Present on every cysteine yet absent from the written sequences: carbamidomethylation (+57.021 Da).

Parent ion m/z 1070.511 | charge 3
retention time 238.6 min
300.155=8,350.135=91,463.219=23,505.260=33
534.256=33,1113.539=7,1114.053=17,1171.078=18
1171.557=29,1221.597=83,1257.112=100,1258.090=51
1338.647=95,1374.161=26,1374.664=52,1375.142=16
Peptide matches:
* AYDLAYATDTESAFGGIIAFNRELDGETAK	0.90
Formula: C142H213N35O50 | Protein's organism: Pseudomonas putida | Neutral mass: 3208.511 Da | Order not shown by the fragments: A1-D3, D9-D25, G26-K30
Annotation:
* 300.16 = int DLA
* 350.14 = b3
* 463.22 = b4
* 505.26 = y5
* 534.26 = b5
* 1171.08 = y22++
* 1221.60 = y23++
* 1257.11 = y24++
* 1338.65 = y25++
* 1374.16 = y26++
* 1374.66 = y26++ M+1

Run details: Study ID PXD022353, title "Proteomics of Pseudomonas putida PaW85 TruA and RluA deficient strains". organism=Pseudomonas putida KT2440. Sample details: strain: PaW85 (KT2440 isogenic); material: whole cells; genotype: wild type; medium: M9 glucose + casamino acids; time: mid-log phase. Digestion was done with trypsin. Spectra were acquired on LTQ Orbitrap XL.